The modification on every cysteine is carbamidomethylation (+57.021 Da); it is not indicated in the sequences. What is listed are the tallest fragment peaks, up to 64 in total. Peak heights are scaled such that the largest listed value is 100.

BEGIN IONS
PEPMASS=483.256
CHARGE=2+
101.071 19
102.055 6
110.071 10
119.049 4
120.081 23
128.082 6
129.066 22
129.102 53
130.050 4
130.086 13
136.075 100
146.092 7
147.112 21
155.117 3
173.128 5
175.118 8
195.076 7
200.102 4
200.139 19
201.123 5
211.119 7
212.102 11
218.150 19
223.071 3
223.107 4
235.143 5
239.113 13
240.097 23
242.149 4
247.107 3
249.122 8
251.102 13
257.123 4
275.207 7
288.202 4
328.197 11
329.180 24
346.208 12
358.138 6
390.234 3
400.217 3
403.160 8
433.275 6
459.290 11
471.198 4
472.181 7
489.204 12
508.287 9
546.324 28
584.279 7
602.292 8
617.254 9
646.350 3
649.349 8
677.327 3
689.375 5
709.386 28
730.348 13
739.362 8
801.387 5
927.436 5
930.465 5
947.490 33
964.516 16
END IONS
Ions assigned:
y_1 +K 147.112
y_2 +A 218.150
y_3 +Q 346.208
y_4 +I 459.290
y_5 +S 546.324
y_6 +Y 709.386
b_2 +QQ 257.123
y_1-H2O 129.102
y_1-NH3 130.086
y_2-H2O 200.139
y_2-NH3 201.123
y_3-H2O 328.197
y_3-NH3 329.180
b_2-H2O 239.113
b_2-NH3 240.097
b_3-NH3 403.160
b_4-H2O 489.204
b_5-H2O 602.292
b_6-H2O 730.348
b_7-H2O 801.387
a_1 101.071
internal-QA 200.102
internal-YS-CO 223.107
internal-IQ 242.149
internal-YS 251.102
internal-SIQA 400.217
immonium Y 136.075
Likeliest peptide: QQYSIQAK, probability 0.99
Modified residues: none
Formula: C42H68N12O14
Intensity explained: 62%
From protein: Pleckstrin homology domain-containing family G member 3 (PLEKHG3, A1L390)
Protein positions: 370-377
Organism: Homo sapiens
Order taken from the database: none

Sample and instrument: Species sampled: Homo sapiens. The protease used was trypsin. Data were collected on Q Exactive. Where isotope peaks gave a fragment's charge, it was converted to its singly charged m/z.